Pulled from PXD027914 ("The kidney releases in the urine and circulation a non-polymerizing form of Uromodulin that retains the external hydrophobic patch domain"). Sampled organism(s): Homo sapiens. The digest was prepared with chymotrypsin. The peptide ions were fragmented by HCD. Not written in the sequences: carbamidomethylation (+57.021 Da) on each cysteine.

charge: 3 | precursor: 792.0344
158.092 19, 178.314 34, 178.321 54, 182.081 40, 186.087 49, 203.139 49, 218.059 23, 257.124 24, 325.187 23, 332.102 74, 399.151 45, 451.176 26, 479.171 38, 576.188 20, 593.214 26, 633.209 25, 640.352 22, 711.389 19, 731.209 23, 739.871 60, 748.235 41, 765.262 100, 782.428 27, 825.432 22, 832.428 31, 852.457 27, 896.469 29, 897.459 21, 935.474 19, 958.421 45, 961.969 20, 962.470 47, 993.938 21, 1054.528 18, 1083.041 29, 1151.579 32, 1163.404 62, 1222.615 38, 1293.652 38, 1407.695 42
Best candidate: CGNFNGDPADDLALRGGGQAANAL
Confidence: 90%
Could also be: none in contention
Modifications: only the fixed ones
Matched intensity: 46%
Bond coverage: 9 of 23
Protein: IgGFc-binding protein (FCGBP, Q9Y6R7)
Location: 1003-1026
Species: Homo sapiens
Matched peaks: 765.262 = b7+, 332.102 = b3+, 1163.404 = b11+, 203.139 = y2+, 958.421 = b19++, 399.151 = int DPAD, 748.235 = b7-NH3+, 479.171 = b4+, 451.176 = a4+, 593.214 = b5+, 633.209 = b6-NH3+, 257.124 = int GQA, 218.059 = b2+, 897.459 = y10-NH3+, 993.938 = b20++, 576.188 = b5-NH3+